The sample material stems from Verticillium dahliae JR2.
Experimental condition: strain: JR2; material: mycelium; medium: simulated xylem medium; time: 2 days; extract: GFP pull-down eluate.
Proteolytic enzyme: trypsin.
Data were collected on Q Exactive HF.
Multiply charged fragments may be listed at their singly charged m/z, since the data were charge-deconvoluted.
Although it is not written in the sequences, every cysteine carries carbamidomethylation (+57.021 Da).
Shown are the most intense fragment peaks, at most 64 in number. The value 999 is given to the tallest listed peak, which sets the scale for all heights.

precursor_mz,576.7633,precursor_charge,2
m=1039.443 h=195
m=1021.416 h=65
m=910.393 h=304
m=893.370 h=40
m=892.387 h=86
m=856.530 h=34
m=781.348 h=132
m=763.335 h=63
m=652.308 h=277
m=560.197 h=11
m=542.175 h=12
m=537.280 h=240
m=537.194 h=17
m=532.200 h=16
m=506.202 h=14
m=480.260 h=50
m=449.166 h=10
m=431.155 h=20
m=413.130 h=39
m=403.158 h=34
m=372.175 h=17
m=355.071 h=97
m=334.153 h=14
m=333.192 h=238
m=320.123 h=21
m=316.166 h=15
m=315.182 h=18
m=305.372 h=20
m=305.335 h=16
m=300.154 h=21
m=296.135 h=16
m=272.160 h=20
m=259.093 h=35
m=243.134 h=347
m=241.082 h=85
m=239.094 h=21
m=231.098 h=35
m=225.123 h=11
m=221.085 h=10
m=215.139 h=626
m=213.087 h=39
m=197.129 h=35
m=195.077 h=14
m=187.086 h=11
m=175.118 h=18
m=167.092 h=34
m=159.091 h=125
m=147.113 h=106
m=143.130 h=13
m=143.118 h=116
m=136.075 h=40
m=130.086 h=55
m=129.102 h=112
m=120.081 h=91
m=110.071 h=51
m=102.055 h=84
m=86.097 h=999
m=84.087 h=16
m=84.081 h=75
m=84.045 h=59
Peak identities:
84.045	imm E-H2O
84.081	imm K-NH3
86.097	imm L/I
102.055	imm E
120.081	imm F
129.102	y1-H2O
130.086	y1-NH3
147.113	y1
159.091	imm W
215.139	a2
225.123	b2-H2O
231.098	int(EE-CO)
241.082	int(EE-H2O)
243.134	b2
259.093	int(EE)
315.182	y2-H2O
316.166	y2-NH3
320.123	int(N[Deamidated]GF)
333.192	y2
334.153	int(FW)
372.175	b3
449.166	int(EN[Deamidated]GF)
480.260	y3
506.202	int(N[Deamidated]GFW)
537.280	y4
652.308	y5
763.335	y6-H2O
781.348	y6
892.387	y7-H2O
893.370	y7-NH3
910.393	y7
1021.416	y8-H2O
1039.443	y8
Candidates, best first:
#1 IEEEN[Deamidated]GFWK: confident
Formula: C53H73N11O18 | Theoretical neutral mass: 1151.5135 Da | Matched intensity: 85% | Backbone bonds with an ion: 8 of 8 | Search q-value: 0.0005 | Taxon: Verticillium dahliae | Neutral mass: 1151.512 Da